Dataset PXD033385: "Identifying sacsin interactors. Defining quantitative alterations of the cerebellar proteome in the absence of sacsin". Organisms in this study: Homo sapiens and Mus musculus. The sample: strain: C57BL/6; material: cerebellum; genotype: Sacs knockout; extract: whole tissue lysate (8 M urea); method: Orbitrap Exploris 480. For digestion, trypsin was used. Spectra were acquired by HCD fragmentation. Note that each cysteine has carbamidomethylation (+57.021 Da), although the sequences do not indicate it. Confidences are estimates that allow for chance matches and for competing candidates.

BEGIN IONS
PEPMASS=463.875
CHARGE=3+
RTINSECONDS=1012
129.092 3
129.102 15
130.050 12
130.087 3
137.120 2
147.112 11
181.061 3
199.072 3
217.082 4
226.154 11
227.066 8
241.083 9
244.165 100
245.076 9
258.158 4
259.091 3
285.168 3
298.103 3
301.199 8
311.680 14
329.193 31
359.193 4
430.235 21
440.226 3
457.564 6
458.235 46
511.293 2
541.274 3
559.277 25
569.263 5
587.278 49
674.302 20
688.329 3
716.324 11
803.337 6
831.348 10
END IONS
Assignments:
| m/z | ion |
|---|---|
| 147.112 | y1+ |
| 244.165 | y2+ |
| 359.193 | y3+ |
| 430.235 | y4+ |
| 559.277 | y5+ |
| 674.302 | y6+ |
| 803.337 | y7+ |
| 258.158 | b2+ |
| 329.193 | b3+ |
| 458.235 | b4+ |
| 587.278 | b5+ |
| 716.324 | b6+ |
| 831.348 | b7+ |
| 129.102 | y1-H2O+ |
| 130.087 | y1-NH3+ |
| 226.154 | y2-H2O+ |
| 440.226 | b4-H2O+ |
| 569.263 | b5-H2O+ |
| 301.199 | a3+ |
| 688.329 | a6+ |
| 217.082 | internal ED-CO |
| 227.066 | internal ED-H2O |
| 241.083 | internal EE-H2O |
| 245.076 | internal ED |
| 259.091 | internal EE |
Match: RTAEEEDEADPK
Chance of being right: 99%
Explained intensity: 88%
Bond coverage: 10 of 11
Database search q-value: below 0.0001
From protein: Parathymosin (Ptms, Q9D0J8)
Order taken from the database: R1-T2